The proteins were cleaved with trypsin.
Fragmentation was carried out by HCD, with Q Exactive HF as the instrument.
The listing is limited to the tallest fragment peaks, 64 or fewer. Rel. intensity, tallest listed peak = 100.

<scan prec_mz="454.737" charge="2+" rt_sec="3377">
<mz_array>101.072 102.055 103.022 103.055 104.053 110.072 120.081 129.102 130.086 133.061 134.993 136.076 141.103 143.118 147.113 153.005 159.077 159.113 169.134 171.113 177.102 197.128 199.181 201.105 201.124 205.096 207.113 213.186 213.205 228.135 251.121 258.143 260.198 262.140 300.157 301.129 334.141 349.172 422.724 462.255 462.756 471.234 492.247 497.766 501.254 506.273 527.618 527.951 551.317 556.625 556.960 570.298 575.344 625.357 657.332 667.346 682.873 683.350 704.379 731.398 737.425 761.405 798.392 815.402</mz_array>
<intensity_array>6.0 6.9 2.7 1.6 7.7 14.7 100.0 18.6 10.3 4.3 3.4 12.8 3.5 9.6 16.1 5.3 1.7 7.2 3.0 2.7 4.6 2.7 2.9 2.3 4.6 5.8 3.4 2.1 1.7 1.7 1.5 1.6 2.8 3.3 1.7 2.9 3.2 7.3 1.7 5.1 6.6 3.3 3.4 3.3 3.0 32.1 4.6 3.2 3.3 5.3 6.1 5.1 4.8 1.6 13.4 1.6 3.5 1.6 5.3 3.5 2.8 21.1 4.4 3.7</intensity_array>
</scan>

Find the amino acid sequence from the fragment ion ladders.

The precursor m/z of 454.737 at charge 2+ translates to a neutral mass of 907.459 Da.

Start at 19.018 (water plus a proton) and follow the y series from the C-terminus:
y1 147.113: +128.095 = K
y2 262.140: +115.027 = D
y3 349.172: +87.032 = S
y4 462.255: +113.083 = L/I
y5 575.344: +113.089 = L/I
y6 704.379: +129.035 = E
y7 761.405: +57.026 = G
The last y ion falls 147.06 short of MH+, which corresponds to F

b ions read from the N-terminal end; the starting point is a proton (1.007):
b2 205.096: +204.089 = a gap that could be F + G
b3 334.141: +129.045 = E

The matching sequence is FGELLSDK, which has a calculated mass of 907.465 Da. These steps cannot tell L from I.

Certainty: 90%
Labelled peaks: 102.055 (immonium E), 120.081 (immonium F), 129.102 (y1-H2O), 130.086 (y1-NH3), 147.113 (y1), 177.102 (a2), 201.124 (LS internal), 205.096 (b2), 262.140 (y2), 300.157 (GEL internal), 334.141 (b3), 349.172 (y3), 462.255 (y4), 575.344 (y5), 704.379 (y6), 761.405 (y7)